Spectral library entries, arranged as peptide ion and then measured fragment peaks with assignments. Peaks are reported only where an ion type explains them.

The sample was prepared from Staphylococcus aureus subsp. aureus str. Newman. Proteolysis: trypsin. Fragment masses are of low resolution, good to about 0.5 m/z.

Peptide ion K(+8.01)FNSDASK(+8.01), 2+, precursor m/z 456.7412
137.17 42 y1-H2O
256.30 34 a2
313.24 45 y3
447.77 999 parent-H2O 2+
515.37 40 y5
600.45 84 b5
601.48 32 b5 isotope
629.46 78 y6
630.47 35 y6 isotope
776.51 190 y7
777.60 50 y7 isotope
Confidence in the match: very high